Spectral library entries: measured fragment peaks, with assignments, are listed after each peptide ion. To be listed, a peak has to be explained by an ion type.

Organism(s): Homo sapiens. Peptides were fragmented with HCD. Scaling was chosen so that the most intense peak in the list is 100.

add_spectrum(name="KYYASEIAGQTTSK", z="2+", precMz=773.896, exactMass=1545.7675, mz=[129.104, 136.078, 147.115, 234.147, 264.174, 274.158, 292.169, 299.143, 327.136, 335.197, 398.175, 436.245, 455.234, 526.272, 621.325, 692.366, 805.452, 855.430, 934.496, 1021.527, 1092.564, 1238.608, 1255.630, 1418.692], int=[100, 17, 3, 16, 4, 6, 22, 7, 6, 14, 4, 18, 15, 14, 25, 46, 27, 7, 22, 47, 36, 5, 64, 37], ion=["y1-H2O", "Y immonium", "y1", "y2", "a2", "b2-H2O", "b2", "internal-YY-CO", "internal-YY", "y3", "internal-YYA", "y4", "b3", "b4", "y6", "y7", "y8", "b7", "y9", "y10", "y11", "y12-NH3", "y12", "y13"])
Confidence: 99%

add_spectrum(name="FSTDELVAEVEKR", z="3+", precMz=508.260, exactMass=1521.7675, mz=[102.055, 120.081, 175.119, 189.087, 201.123, 207.113, 217.082, 229.118, 235.107, 243.133, 245.077, 303.214, 346.124, 358.162, 366.206, 432.260, 433.159, 459.212, 472.282, 531.326, 536.804, 594.317, 644.842, 660.369, 688.359, 731.405, 830.475, 943.559], int=[5, 100, 8, 4, 29, 20, 5, 5, 7, 4, 5, 10, 10, 4, 4, 4, 5, 5, 4, 8, 5, 6, 8, 11, 8, 36, 18, 6], ion=["E immonium", "F immonium", "y1", "internal-ST", "internal-EV-CO", "a2", "internal-TD", "internal-EV", "b2", "internal-EL", "internal-DE", "y2", "internal-TDE", "internal-DEL", "y6^2", "y3", "internal-STDE", "internal-TDEL", "y8^2", "y4", "y9^2", "y10^2", "y11^2", "y5", "y12^2", "y6", "y7", "y8"])
Confidence: 90%